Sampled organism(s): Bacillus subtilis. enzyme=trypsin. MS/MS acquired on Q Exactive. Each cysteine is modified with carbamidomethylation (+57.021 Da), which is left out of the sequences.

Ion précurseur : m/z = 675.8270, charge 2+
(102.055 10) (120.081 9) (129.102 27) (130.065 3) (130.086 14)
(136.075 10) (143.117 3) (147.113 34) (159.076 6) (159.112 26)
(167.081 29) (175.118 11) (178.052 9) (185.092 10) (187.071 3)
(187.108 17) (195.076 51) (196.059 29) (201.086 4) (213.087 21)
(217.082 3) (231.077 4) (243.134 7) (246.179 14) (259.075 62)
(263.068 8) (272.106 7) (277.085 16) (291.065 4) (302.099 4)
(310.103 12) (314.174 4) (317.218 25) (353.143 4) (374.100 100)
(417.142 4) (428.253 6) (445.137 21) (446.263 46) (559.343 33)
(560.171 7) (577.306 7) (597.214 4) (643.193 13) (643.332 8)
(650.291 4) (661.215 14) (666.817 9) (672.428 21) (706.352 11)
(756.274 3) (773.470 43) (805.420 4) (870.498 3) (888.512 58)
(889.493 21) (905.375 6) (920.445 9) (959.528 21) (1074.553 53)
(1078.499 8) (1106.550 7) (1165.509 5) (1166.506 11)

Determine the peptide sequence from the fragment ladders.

Precursor m/z 675.8270, charge 2+, neutral mass 1349.639 Da.

The y series goes from the C-terminus, and its starting value is water plus a proton (19.018):
y1 147.113: +128.095 = K
y2 246.179: +99.066 = V
y3 317.218: +71.039 = A
y4 446.263: +129.045 = E
y5 559.343: +113.080 = L/I
y6 672.428: +113.085 = L/I
y7 773.470: +101.042 = T
y8 888.512: +115.042 = D
Last y ion to whole peptide (MH+): 462.13 = an unread stretch

Stepping through the b ions from the N-terminus, beginning from a proton (1.007):
b2 277.085: +276.078 = a gap that may be E + M(+15.99) (this step gives no order)
b? 905.375: +628.290 = an unread stretch

Between the cleavages of b 277.085 and y 888.512, by the precursor mass: 186.06 = a gap that may be A + D, or E + G (this step gives no order)

Sequence with mass gaps: <276.078><186.06>DTLLEAVK. L stands for leucine or isoleucine, which have the same mass.

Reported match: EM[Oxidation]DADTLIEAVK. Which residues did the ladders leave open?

276.078 = EM[Oxidation] (calculated 276.078)
186.06 = DA (calculated 186.064)
The whole peptide comes to 1349.638 Da, against 1349.639 measured.

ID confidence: firm
Annotated peaks: 147.113 is y1, 246.179 is y2, 317.218 is y3, 446.263 is y4, 559.343 is y5, 672.428 is y6, 773.470 is y7, 888.512 is y8, 959.528 is y9, 1074.553 is y10, 277.085 is b2, 905.375 is b8, 129.102 is y1-H2O, 130.086 is y1-NH3, 428.253 is y4-H2O, 870.498 is y8-H2O, 213.087 is b2-CH4SO, 259.075 is b2-H2O, 374.100 is b3-H2O, 445.137 is b4-H2O, 560.171 is b5-H2O, 661.215 is b6-H2O, 102.055 is a1, 666.817 is precursor-H2O++, 159.076 is int. DA-CO, 187.071 is int. DA, 201.086 is int. EA, 217.082 is int. DT, 243.134 is int. IE, 263.068 is int. M[Oxidation]D, 302.099 is int. DAD